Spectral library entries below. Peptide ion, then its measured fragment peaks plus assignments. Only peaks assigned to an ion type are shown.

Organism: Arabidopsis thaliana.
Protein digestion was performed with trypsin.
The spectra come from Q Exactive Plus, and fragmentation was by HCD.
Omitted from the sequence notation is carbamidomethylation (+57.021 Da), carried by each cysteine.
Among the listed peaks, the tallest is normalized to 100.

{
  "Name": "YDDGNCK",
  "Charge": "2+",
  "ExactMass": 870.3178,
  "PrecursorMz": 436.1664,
  "moz": [101.108, 129.102, 130.087, 133.043, 136.076, 147.113, 173.056, 231.061, 251.103, 275.081, 279.097, 287.101, 288.085, 289.134, 290.118, 307.144, 402.125, 404.163, 421.185, 447.130, 461.180, 478.209, 576.210, 593.236, 691.242, 708.263],
  "h": [1, 36, 4, 5, 100, 6, 1, 2, 6, 2, 2, 2, 2, 2, 3, 20, 3, 2, 3, 2, 2, 10, 2, 9, 2, 10],
  "ion": ["immonium K", "y1-H2O", "y1-NH3", "immonium C(cam)", "immonium Y", "y1", "DG internal", "DD internal", "a2", "NC internal", "b2", "DGN internal", "DDG internal", "y2-H2O", "y2-NH3", "y2", "DDGN internal", "y3-NH3", "y3", "DGNC internal", "y4-NH3", "y4", "y5-NH3", "y5", "y6-NH3", "y6"]
}
P(correct): 99%

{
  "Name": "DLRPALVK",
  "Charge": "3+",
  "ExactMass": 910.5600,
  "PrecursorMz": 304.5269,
  "moz": [112.087, 129.102, 130.086, 147.113, 201.123, 228.171, 246.181, 264.181, 282.182, 325.198, 342.230, 359.264, 385.219, 430.302, 438.281, 525.313, 553.309],
  "h": [27, 85, 77, 100, 73, 6, 34, 12, 14, 42, 17, 12, 29, 14, 40, 9, 12],
  "ion": ["immonium R-NH3", "y1-H2O", "y1-NH3", "y1", "a2", "y2-H2O", "y2", "y5^2", "PAL internal", "RPA internal", "y6^2", "y3", "b3", "y4", "LRPA internal", "a5", "b5"]
}
P(correct): 99%

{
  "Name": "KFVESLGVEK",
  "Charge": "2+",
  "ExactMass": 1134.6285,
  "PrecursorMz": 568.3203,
  "moz": [101.108, 102.055, 120.081, 129.102, 130.086, 147.113, 258.143, 258.161, 276.151, 432.246, 486.255, 545.333, 632.359, 761.408, 860.477, 1007.533],
  "h": [5, 10, 19, 100, 12, 16, 11, 10, 8, 13, 6, 7, 11, 14, 17, 8],
  "ion": ["a1", "immonium E", "immonium F", "y1-H2O", "y1-NH3", "y1", "y2-H2O", "b2-H2O", "y2", "y4", "b9-H2O^2", "y5", "y6", "b7", "b8", "y9"]
}
P(correct): 99%

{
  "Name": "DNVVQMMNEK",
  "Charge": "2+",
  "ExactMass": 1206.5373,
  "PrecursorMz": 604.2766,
  "moz": [101.071, 102.055, 104.053, 129.102, 130.086, 147.113, 202.082, 212.066, 213.050, 230.077, 258.144, 276.154, 301.150, 329.147, 359.173, 373.172, 390.197, 521.238, 652.280, 762.322, 763.313, 780.335, 879.404],
  "h": [6, 5, 8, 30, 7, 10, 14, 12, 13, 100, 9, 6, 6, 20, 6, 6, 14, 12, 12, 6, 12, 7, 12],
  "ion": ["immonium Q", "immonium E", "immonium M", "y1-H2O", "y1-NH3", "y1", "a2", "b2-H2O", "b2-NH3", "b2", "y2-H2O", "y2", "a3", "b3", "VQM internal", "y3-NH3", "y3", "y4", "y5", "y6-H2O", "y6-NH3", "y6", "y7"]
}
P(correct): 99%